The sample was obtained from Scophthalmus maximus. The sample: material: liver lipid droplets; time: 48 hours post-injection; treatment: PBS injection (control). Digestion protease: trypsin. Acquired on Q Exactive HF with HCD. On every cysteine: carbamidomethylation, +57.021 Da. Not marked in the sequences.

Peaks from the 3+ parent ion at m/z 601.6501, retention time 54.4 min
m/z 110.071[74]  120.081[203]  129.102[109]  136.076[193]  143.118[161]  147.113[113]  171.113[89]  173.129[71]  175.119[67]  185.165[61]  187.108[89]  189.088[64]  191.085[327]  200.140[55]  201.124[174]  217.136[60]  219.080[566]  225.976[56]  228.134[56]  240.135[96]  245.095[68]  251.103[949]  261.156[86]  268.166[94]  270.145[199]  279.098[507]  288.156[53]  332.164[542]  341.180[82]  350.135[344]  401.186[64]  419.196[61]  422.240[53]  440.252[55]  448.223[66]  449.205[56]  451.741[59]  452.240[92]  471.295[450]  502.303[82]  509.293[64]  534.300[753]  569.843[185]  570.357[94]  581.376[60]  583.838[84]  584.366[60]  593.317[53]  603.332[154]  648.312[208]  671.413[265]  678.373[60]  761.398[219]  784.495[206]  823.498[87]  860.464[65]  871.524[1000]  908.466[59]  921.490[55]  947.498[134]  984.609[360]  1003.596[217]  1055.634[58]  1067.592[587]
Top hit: DYAVSTVPM[Oxidation]LEALHLK
ID confidence: very high
Close rivals: nothing close
Mods: oxidation on M9 | Elemental formula: C81H131N19O25S | Mass error: +0.0 ppm | Backbone bonds with an ion: 8 of 15
Fragment assignments: 110.071 [H immonium], 129.102 [y_1-H2O], 136.076 [Y immonium], 147.113 [y_1], 251.103 [a_2], 270.145 [internal VST-H2O], 279.098 [b_2], 288.156 [internal VST], 350.135 [b_3], 449.205 [b_4], 502.303 [y_9-CH4SO^2], 534.300 [y_9^2], 581.376 [y_5], 583.838 [y_10^2], 823.498 [y_7], 1003.596 [y_9-CH4SO], 1067.592 [y_9]
Apparently also in the isolation window: M[Oxidation]AISLSLPLGGK [z=2] - 219.080 [b_2], 261.156 [y_3], 332.164 [b_3], 419.196 [b_4], 471.295 [y_5], 671.413 [y_7], 784.495 [y_8], 871.524 [y_9], 984.609 [y_10]